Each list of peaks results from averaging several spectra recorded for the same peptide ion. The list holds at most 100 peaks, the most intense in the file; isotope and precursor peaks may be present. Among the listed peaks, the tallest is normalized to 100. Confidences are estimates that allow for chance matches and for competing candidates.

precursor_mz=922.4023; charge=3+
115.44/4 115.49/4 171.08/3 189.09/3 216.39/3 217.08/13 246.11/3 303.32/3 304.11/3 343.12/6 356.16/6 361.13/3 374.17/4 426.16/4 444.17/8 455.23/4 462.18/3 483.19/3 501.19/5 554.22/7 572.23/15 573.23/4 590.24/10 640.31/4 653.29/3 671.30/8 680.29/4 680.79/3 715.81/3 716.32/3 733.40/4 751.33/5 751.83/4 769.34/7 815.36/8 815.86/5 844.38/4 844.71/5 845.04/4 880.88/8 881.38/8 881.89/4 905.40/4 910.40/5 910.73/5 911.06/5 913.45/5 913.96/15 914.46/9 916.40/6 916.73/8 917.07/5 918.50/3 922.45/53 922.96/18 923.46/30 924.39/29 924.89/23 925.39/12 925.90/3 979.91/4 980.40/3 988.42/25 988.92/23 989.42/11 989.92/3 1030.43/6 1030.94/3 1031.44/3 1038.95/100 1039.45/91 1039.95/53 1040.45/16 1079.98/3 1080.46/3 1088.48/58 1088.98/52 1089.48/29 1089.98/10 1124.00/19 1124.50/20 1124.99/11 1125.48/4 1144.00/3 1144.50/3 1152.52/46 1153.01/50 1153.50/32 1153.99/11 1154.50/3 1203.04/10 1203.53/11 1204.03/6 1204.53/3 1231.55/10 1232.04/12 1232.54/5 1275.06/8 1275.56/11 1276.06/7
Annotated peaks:
640.31,y6
769.34,y7
680.29,y12(2+)
715.81,y13(2+)
751.33,y14(2+)
815.36,y15(2+)
880.88,y16(2+)
924.39,y17(2+)
988.42,y18(2+)
1038.95,y19(2+)
1088.48,y20(2+)
1124.00,y21(2+)
1152.52,y22(2+)
1203.04,y23(2+)
1231.55,y24(2+)
1275.06,y25(2+)
217.08,b2
304.11,b3
361.13,b4
462.18,b5
590.24,b7
979.91,y18-17(2+)
1030.43,y19-17(2+)
1079.98,y20-17(2+)
1144.00,y22-17(2+)
343.12,b4-18
444.17,b5-18
501.19,b6-18
572.23,b7-18
671.30,b8-18
189.09,a2
916.40,precursor-18(3+)
246.11,internal SGT
573.23,b7-18 isotope
680.79,y12(2+) isotope
716.32,y13(2+) isotope
751.83,y14(2+) isotope
815.86,y15(2+) isotope
881.38,y16(2+) isotope
881.89,y16(2+) 2nd isotope
916.73,precursor-18(3+) isotope
917.07,precursor-18(3+) 2nd isotope
924.89,y17(2+) isotope
925.39,y17(2+) 2nd isotope
925.90,y17(2+) 3rd isotope
980.40,y18-17(2+) isotope
988.92,y18(2+) isotope
989.42,y18(2+) 2nd isotope
989.92,y18(2+) 3rd isotope
1030.94,y19-17(2+) isotope
1031.44,y19-17(2+) 2nd isotope
1039.45,y19(2+) isotope
1039.95,y19(2+) 2nd isotope
1040.45,y19(2+) 3rd isotope
1088.98,y20(2+) isotope
1089.48,y20(2+) 2nd isotope
1089.98,y20(2+) 3rd isotope
1124.50,y21(2+) isotope
1124.99,y21(2+) 2nd isotope
1125.48,y21(2+) 3rd isotope
1144.50,y22-17(2+) isotope
1153.01,y22(2+) isotope
1153.50,y22(2+) 2nd isotope
1153.99,y22(2+) 3rd isotope
1203.53,y23(2+) isotope
1204.03,y23(2+) 2nd isotope
1204.53,y23(2+) 3rd isotope
1232.04,y24(2+) isotope
1232.54,y24(2+) 2nd isotope
1275.56,y25(2+) isotope
1276.06,y25(2+) 2nd isotope
Ranking: {"TDSGTGAVTQSMQAAMMRGDEAYSGSR": 0.99}
Theoretical neutral mass: 2764.1851 Da
Explained intensity: 82%
Bonds covered: 16 of 26
Taxon: Escherichia coli
Residues the ladder does not order: T1-D2, M16-D20, A22-R27

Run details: The material is from Escherichia coli. Fragmented using HCD.